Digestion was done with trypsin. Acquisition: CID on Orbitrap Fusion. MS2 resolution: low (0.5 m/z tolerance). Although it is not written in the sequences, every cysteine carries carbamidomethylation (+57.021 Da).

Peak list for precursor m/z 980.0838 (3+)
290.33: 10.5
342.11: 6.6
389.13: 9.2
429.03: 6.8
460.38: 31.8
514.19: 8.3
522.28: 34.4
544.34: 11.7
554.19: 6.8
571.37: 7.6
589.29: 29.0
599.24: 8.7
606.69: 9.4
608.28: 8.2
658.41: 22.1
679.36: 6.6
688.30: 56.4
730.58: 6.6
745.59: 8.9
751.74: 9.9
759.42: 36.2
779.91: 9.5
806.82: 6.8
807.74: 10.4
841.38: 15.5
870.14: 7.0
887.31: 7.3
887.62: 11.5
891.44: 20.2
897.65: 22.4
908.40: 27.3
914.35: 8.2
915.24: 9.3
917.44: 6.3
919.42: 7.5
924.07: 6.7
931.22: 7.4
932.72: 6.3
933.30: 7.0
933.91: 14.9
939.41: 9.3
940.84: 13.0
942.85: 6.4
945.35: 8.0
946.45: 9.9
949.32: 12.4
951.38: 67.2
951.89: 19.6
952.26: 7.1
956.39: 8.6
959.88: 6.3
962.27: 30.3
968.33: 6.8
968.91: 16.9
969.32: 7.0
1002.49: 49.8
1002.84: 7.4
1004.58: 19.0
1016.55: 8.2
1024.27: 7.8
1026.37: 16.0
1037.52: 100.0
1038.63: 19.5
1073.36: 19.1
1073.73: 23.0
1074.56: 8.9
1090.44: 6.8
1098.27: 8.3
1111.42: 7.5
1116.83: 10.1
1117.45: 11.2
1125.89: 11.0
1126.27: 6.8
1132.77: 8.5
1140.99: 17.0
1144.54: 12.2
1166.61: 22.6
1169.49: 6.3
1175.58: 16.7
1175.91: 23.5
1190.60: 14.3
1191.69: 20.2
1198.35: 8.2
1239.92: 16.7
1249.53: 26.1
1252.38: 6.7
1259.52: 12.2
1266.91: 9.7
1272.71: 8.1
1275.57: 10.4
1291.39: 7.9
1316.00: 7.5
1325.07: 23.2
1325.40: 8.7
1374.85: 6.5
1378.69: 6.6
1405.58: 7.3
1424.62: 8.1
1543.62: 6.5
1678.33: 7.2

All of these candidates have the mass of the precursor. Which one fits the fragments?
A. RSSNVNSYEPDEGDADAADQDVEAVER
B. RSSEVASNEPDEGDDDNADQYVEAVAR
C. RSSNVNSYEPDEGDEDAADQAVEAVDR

Choice C, RSSNVNSYEPDEGDEDAADQAVEAVDR. Totals of matched b and y ions: 12 for A, 8 for B and 31 for C.

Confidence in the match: very high, 99%
Peak identities: 290.33 y(2), 389.13 y(3), 460.38 y(4), 544.34 b(5), 571.37 y(5)-H2O, 589.29 y(5), 658.41 b(6), 688.30 y(6), 759.42 y(7), 887.62 y(8), 891.44 b(8)-NH3, 908.40 b(8), 933.30 b(17)++, 951.38 y(18)++, 959.88 b(18)-H2O++, 968.91 b(18)++, 1002.49 y(9), 1026.37 b(19)++, 1037.52 b(9), 1038.63 b(9) M+1, 1073.73 y(10), 1074.56 y(10) M+1, 1090.44 b(20)++, 1125.89 b(21)++, 1140.99 y(21)++, 1144.54 y(11), 1166.61 b(22)-H2O++, 1175.91 b(22)++, 1198.35 y(22)++, 1239.92 b(23)++, 1249.53 b(11), 1259.52 y(12), 1275.57 b(24)++, 1325.07 b(25)++, 1378.69 b(12), 1543.62 y(15)-NH3